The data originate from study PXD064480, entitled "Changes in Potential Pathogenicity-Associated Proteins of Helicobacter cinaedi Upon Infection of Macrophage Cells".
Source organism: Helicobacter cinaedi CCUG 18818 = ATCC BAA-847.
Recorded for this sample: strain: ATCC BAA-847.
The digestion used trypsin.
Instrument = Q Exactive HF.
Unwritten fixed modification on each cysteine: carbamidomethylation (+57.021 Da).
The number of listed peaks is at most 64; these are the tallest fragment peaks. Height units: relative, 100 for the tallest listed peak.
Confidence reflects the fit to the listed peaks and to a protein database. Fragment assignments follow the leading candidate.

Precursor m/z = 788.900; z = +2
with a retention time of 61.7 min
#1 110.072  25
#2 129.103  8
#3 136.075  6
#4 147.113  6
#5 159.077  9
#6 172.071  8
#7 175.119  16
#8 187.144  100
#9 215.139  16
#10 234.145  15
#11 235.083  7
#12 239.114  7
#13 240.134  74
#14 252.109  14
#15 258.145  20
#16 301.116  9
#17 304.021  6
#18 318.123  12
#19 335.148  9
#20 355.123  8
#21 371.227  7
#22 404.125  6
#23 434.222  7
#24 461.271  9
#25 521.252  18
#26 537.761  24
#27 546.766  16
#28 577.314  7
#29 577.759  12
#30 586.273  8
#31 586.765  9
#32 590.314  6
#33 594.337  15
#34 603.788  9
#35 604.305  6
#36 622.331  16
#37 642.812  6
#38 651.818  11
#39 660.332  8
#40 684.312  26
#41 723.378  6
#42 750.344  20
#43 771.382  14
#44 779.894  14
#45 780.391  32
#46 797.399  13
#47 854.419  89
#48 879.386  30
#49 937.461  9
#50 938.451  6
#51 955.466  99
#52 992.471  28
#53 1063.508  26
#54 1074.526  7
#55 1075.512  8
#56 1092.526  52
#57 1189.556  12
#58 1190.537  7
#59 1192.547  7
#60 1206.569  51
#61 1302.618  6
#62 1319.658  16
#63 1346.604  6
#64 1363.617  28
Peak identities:
955.47 → y8
854.42 → y7
240.13 → b3-H2O
1092.53 → y9
1206.57 → y10
684.31 → y5
110.07 → imm H
537.76 → y9-H2O^2
258.15 → b3
521.25 → y4
546.77 → y9^2
622.33 → b6
1319.66 → y11
175.12 → y1
594.34 → a6
252.11 → NH internal
779.89 → precursor-H2O^2
797.40 → y6
318.12 → y2-NH3
651.82 → y11-NH3^2
335.15 → y2
603.79 → y10^2
937.46 → y8-H2O
159.08 → b2
660.33 → y11^2
239.11 → HT internal
371.23 → b4
434.22 → y3
1302.62 → y11-NH3
136.08 → imm Y
723.38 → b7
Best match: ASVLNHTGLYSVCR, 0.99
Modified residues: only the fixed ones
Calculated mass: 1575.7828 Da
Matched intensity: 59%
Bond coverage: 12 of 13
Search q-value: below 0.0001
Observed mass: 1575.785 Da
Likely also present: TIGNEALECENISK (2+, m/z 789.38): y1 147.11, b2 215.14, y2 234.15, y4 461.27, y5 590.31, y6 750.34, y7 879.39, y8 992.47, y9 1063.51, y10 1192.55, y12 1363.62